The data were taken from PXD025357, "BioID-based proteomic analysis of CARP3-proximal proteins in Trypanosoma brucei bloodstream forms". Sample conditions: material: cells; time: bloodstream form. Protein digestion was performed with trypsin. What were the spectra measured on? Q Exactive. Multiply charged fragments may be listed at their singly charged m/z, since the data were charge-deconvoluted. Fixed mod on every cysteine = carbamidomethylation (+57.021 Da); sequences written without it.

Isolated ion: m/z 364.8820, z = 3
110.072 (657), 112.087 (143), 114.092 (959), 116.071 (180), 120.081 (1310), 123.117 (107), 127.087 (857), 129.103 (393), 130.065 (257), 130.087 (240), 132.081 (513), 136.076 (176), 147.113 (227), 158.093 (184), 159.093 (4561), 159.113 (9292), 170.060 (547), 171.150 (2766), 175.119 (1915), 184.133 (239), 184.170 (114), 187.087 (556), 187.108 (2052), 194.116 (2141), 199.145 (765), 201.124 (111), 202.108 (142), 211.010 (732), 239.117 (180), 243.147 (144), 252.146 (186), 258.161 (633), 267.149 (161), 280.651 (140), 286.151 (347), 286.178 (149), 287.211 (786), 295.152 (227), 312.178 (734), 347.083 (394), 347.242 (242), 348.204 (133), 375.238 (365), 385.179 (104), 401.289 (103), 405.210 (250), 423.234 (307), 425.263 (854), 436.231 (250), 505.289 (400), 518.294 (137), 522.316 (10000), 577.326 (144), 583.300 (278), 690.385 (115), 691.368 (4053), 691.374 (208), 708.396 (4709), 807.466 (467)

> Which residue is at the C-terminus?
Arginine, written R.

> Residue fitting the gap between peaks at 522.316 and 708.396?
The gap is 186.080, which matches tryptophan (W), residue mass 186.079.

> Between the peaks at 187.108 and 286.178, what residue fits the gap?
Here the gap is 99.070, a match for valine (V) with its residue mass of 99.068.

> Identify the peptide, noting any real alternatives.
SVVVWPLHR
Confidence in the match: firm

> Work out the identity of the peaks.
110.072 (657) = immonium H, 112.087 (143) = immonium R-NH3, 114.092 (959) = ?, 116.071 (180) = ?, 120.081 (1310) = ?, 123.117 (107) = ?, 127.087 (857) = ?, 129.103 (393) = ?, 130.065 (257) = ?, 130.087 (240) = ?, 132.081 (513) = ?, 136.076 (176) = ?, 147.113 (227) = ?, 158.093 (184) = y1-NH3, 159.093 (4561) = immonium W, 159.113 (9292) = a2, 170.060 (547) = ?, 171.150 (2766) = internal-VV-CO, 175.119 (1915) = y1, 184.133 (239) = ?, 184.170 (114) = ?, 187.087 (556) = ?, 187.108 (2052) = b2, 194.116 (2141) = ?, 199.145 (765) = internal-VV, 201.124 (111) = ?, 202.108 (142) = ?, 211.010 (732) = ?, 239.117 (180) = ?, 243.147 (144) = ?, 252.146 (186) = ?, 258.161 (633) = ?, 267.149 (161) = ?, 280.651 (140) = ?, 286.151 (347) = ?, 286.178 (149) = b3, 287.211 (786) = ?, 295.152 (227) = y2-NH3, 312.178 (734) = y2, 347.083 (394) = ?, 347.242 (242) = ?, 348.204 (133) = internal-PLH, 375.238 (365) = ?, 385.179 (104) = ?, 401.289 (103) = ?, 405.210 (250) = ?, 423.234 (307) = ?, 425.263 (854) = y3, 436.231 (250) = ?, 505.289 (400) = y4-NH3, 518.294 (137) = ?, 522.316 (10000) = y4, 577.326 (144) = ?, 583.300 (278) = ?, 690.385 (115) = ?, 691.368 (4053) = y5-NH3, 691.374 (208) = ?, 708.396 (4709) = y5, 807.466 (467) = y6